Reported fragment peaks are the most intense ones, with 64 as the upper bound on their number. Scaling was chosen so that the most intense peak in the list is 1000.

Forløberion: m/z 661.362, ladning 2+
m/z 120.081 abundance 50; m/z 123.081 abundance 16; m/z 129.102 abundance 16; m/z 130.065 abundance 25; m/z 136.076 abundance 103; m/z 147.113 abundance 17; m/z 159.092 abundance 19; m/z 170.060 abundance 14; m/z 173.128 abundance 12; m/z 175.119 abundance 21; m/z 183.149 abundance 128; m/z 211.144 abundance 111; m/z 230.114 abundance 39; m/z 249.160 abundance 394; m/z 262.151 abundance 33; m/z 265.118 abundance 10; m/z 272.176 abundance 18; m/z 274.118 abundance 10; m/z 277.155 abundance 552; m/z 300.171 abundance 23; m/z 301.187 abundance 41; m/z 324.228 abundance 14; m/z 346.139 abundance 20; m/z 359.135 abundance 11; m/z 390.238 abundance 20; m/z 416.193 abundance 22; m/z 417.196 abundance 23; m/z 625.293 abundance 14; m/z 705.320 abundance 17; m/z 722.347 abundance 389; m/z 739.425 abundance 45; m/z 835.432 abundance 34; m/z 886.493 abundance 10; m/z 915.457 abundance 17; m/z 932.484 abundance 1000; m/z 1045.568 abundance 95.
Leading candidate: IYIPLPSFESR (99%)
Chemical formula: C63H96N14O17
Theoretical neutral mass: 1320.7078 Da
Backbone bonds with an ion: 7 of 10
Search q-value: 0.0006
Annotation:
| m/z | ion |
|---|---|
| 120.081 | imm F |
| 136.076 | imm Y |
| 175.119 | y1 |
| 183.149 | int. IP-CO |
| 211.144 | int. IP |
| 249.160 | a2 |
| 262.151 | y2 |
| 277.155 | b2 |
| 324.228 | int. IPL |
| 390.238 | b3 |
| 625.293 | y5 |
| 705.320 | y6-NH3 |
| 722.347 | y6 |
| 835.432 | y7 |
| 915.457 | y8-NH3 |
| 932.484 | y8 |
| 1045.568 | y9 |

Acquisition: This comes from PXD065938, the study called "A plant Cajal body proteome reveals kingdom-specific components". The sample originates from Nicotiana benthamiana. The sample: material: leaf; extract: streptavidin-enriched biotinylated proteins; treatment: biotin labelling; method: Q Exactive HF, top7; pooled peak list. The protease here was trypsin. These are deconvoluted peaks, so an ion of higher charge, the precursor included, can appear at its 1+ m/z.